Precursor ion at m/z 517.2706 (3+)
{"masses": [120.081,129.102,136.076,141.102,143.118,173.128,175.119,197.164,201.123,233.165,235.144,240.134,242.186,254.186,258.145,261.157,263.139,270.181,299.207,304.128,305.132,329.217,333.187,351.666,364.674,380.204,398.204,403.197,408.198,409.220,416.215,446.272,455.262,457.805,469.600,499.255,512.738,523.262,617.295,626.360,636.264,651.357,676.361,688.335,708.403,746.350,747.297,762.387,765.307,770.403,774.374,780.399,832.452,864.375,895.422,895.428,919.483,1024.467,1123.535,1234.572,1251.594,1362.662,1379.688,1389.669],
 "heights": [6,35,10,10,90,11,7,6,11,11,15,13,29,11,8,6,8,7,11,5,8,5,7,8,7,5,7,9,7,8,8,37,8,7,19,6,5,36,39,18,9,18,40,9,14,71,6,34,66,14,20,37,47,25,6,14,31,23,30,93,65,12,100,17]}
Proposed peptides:
- [Carbamidomethyl]-LKQVEDEKNSFR 0.60
- LK[Carbamidomethyl]QVEDEKNSFR 0.30
Taxon: Homo sapiens
Fragment ions for the first candidate: 120.081 [Imm-F] | 141.102 [b_2-18(2+)] | 143.118 [a_1] | 175.119 [y_1] | 240.134 [internal-EK-18] | 258.145 [internal-EK] | 299.207 [b_2] | 409.220 [y_3] | 512.738 [y_8(2+)] | 523.262 [y_4] | 617.295 [y_10-18(2+)] | 651.357 [y_5] | 762.387 [y_6-18] | 770.403 [b_6] | 780.399 [y_6] | 895.428 [y_7] | 1024.467 [y_8] | 1123.535 [y_9] | 1234.572 [y_10-17] | 1251.594 [y_10] | 1362.662 [y_11-17] | 1379.688 [y_11]

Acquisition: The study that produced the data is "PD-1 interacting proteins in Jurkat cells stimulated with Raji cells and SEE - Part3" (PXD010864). Biological source: Homo sapiens. Recorded for this sample: strain: Jurkat T cells with Raji B cells; material: cell lysate; extract: Strep-Tactin affinity purification of PD-1 complexes. The proteins underwent trypsin digestion. MS instrument: Orbitrap Fusion Lumos. These are deconvoluted peaks, so an ion of higher charge, the precursor included, can appear at its 1+ m/z.